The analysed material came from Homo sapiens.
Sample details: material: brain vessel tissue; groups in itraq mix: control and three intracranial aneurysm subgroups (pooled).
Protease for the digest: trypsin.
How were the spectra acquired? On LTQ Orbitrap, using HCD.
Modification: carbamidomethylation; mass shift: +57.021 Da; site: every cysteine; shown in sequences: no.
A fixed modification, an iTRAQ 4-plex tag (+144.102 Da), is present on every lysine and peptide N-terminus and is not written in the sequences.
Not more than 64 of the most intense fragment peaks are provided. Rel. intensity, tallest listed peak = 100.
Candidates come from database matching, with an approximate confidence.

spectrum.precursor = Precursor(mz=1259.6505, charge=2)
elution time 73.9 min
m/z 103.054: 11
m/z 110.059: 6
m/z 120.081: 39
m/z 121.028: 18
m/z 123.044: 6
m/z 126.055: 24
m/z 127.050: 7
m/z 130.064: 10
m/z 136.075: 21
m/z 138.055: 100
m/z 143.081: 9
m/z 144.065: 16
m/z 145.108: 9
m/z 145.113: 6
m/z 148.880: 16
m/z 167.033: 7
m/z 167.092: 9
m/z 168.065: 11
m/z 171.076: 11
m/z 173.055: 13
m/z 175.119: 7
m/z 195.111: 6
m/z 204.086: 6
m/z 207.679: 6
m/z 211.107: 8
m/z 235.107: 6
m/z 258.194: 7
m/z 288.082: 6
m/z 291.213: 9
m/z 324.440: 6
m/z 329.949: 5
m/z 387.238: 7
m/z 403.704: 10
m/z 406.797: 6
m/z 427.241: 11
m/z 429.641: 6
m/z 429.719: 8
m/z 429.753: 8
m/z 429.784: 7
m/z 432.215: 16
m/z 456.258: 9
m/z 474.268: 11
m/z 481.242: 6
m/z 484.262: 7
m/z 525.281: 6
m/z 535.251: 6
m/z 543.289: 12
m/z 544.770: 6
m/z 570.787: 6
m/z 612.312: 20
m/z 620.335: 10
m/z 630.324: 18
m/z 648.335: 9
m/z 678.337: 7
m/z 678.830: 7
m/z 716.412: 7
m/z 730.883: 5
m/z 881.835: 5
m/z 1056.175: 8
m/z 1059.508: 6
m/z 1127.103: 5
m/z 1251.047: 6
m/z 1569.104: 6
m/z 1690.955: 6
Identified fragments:
175.119,y1 +R
258.194,b1 +I
387.238,b2 +E
474.268,b3 +S
648.335,b5 +SS
456.258,b3-H2O
543.289,b4-H2O
630.324,b5-H2O
620.335,a5
145.108,tag ion
Interpretation: IESSSPTVVEGQTLDLNCVVAR
Assignment confidence: 60%
Could also be: something else (prob. 40%)
Neutral mass: 2517.286 Da